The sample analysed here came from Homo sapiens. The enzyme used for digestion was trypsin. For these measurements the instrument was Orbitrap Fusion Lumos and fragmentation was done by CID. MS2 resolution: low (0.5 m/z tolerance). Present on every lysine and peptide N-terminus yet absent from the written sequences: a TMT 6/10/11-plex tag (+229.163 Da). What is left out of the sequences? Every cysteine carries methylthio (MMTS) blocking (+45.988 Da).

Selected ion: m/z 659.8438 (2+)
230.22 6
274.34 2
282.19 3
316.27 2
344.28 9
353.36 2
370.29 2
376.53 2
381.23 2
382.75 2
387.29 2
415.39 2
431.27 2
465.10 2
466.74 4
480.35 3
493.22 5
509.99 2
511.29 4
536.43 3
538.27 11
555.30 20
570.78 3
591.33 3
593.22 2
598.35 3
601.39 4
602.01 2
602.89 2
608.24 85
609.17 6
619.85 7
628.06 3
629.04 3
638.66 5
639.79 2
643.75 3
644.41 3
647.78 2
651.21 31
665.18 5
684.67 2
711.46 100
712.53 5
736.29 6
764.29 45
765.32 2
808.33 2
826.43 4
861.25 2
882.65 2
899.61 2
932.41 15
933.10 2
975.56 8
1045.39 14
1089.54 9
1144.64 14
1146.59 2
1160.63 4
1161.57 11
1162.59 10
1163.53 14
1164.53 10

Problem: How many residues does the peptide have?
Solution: Residues: 10.

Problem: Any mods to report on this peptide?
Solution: None.

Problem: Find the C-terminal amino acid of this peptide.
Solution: Arginine, symbol R.

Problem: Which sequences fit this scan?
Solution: {"NCDGVPALVR": "confident"}

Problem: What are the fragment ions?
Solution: 274.34 [y2]; 387.29 [y3]; 555.30 [y5]; 711.46 [y7]; 826.43 [y8]; 975.56 [y9]; 344.28 [b1]; 493.22 [b2]; 608.24 [b3]; 665.18 [b4]; 764.29 [b5]; 861.25 [b6]; 932.41 [b7]; 1045.39 [b8]; 1144.64 [b9]; 370.29 [y3-17]; 538.27 [y5-17]; 591.33 [b3-17]; 316.27 [a1]; 465.10 [a2]; 736.29 [a5]; 651.21 [p-18^2]; 609.17 [b3 isotope]; 712.53 [y7 isotope]; 765.32 [b5 isotope]

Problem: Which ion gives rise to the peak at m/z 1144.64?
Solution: m/z 1144.64, ion b9, the first 9 residues (NCDGVPALV), charge 1+.

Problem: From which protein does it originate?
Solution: Catenin delta-1 (CTNND1, O60716), residues 449 to 458.